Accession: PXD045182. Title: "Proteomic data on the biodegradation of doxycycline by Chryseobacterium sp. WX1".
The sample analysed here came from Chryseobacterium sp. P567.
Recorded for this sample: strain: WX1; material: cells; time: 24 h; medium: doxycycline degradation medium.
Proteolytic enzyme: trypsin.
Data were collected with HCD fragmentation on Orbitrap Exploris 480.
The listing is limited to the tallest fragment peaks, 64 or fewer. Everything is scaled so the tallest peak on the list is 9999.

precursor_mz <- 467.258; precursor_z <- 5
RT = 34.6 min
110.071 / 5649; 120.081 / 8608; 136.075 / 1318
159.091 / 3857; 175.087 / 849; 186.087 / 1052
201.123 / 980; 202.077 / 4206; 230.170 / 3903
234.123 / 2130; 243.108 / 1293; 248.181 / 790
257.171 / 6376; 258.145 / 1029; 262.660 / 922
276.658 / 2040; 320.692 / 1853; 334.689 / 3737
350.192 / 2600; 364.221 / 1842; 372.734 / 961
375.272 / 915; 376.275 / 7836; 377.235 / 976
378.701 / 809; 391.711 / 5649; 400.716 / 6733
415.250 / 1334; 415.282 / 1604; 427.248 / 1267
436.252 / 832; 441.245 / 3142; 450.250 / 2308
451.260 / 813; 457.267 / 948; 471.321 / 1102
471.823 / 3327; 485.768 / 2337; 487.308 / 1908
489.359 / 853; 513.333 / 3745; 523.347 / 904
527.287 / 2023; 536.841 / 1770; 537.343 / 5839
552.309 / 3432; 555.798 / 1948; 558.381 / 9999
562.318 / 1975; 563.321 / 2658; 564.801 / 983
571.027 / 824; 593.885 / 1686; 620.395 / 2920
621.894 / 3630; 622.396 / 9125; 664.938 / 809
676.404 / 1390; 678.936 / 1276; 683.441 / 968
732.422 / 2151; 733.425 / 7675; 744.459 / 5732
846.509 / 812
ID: [TMT6plex]-ANHFTVATGAGANFWVT[Dehydrated]K[TMT6plex]
ID confidence: fairly confident
Alternatives: none found
Modified residues: a TMT 6/10/11-plex tag on the N-terminus, dehydration on T17 and a TMT 6/10/11-plex tag on K18
Molecular formula: C103[13C]8H164N26[15N]2O27
Bonds covered: 10 of 17
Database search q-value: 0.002
Source protein: OmpA family protein (EU348_11990, A0A411DNB2)
Position in protein: 176-193
Matched peaks: imm(H) at 110.071; imm(F) at 120.081; imm(W) at 159.091; int(AN) at 186.087; int(TV) at 201.123; intact tag at 230.170; int(GAN) at 243.108; b3++ at 276.658; b4++ at 350.192; y4-NH3++ at 364.221; y4++ at 372.734; y1 at 376.275; b5-H2O++ at 391.711; b5++ at 400.716; b2 at 415.250; b6-H2O++ at 441.245; b6++ at 450.250; b7++ at 485.768; b8-H2O++ at 527.287; b3 at 552.309; b9-H2O++ at 555.798; y3 at 558.381; b9++ at 564.801; y4 at 744.459